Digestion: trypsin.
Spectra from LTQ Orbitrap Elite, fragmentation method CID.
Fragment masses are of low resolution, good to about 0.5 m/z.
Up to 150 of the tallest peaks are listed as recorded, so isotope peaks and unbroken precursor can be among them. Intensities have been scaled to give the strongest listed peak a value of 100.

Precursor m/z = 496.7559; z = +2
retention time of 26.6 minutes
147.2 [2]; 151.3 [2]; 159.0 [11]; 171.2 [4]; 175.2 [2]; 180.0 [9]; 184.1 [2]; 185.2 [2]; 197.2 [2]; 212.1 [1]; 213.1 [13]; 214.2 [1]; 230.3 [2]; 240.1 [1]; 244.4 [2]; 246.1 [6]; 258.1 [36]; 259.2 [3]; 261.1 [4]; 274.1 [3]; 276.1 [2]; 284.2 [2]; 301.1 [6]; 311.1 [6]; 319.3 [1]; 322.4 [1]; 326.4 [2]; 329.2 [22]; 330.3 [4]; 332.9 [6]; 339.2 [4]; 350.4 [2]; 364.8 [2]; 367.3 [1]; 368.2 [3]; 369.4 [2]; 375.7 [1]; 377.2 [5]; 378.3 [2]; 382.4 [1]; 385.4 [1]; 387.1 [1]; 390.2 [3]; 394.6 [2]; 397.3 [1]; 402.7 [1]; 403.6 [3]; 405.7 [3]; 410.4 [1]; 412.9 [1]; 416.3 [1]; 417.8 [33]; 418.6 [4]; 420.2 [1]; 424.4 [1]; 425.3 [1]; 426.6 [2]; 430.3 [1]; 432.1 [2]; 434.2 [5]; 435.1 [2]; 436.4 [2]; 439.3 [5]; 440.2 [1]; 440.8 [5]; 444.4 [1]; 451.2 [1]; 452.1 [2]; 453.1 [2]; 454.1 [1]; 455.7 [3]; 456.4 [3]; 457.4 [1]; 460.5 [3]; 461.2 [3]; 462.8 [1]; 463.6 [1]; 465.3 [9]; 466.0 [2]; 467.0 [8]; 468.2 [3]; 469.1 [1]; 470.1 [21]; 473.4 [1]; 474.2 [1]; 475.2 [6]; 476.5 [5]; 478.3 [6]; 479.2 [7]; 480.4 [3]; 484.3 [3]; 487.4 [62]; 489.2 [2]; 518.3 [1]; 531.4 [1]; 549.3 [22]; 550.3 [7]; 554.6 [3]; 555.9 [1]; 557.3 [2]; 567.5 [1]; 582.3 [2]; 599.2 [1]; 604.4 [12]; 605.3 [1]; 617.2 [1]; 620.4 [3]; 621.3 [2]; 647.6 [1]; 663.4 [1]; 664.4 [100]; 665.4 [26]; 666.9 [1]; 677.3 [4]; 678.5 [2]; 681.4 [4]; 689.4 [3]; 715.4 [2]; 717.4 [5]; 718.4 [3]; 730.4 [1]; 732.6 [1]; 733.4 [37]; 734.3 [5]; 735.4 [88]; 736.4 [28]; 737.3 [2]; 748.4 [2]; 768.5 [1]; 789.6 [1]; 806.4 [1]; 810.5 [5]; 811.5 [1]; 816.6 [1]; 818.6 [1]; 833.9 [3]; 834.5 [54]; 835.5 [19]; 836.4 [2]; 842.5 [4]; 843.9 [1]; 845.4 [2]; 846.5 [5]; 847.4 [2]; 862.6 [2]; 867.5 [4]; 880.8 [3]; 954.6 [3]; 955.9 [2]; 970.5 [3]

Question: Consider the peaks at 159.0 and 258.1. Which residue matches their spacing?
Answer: They sit 99.1 apart, and that matches valine (V) (residue mass 99.1).

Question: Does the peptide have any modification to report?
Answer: No, none.

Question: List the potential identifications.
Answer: SAVAPQYEK
Conf.: near certain

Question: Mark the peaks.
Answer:
| m/z | ion |
|---|---|
| 147.2 | y1 |
| 159.0 | b2 |
| 258.1 | b3 |
| 276.1 | y2 |
| 329.2 | b4 |
| 417.8 | y7++ |
| 439.3 | y3 |
| 440.2 | y3 iso1 |
| 487.4 | precursor-H2O++ |
| 549.3 | y4-H2O |
| 664.4 | y5 |
| 665.4 | y5 iso1 |
| 689.4 | a7 |
| 735.4 | y6 |
| 736.4 | y6 iso1 |
| 834.5 | y7 |
| 835.5 | y7 iso1 |
| 846.5 | b8 |
| 847.4 | b8 iso1 |

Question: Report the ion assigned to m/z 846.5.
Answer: The ion b8 accounts for m/z 846.5: the first 8 residues (SAVAPQYE), charge 1+.

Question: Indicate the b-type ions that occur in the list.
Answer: b2, b3, b4 and b8.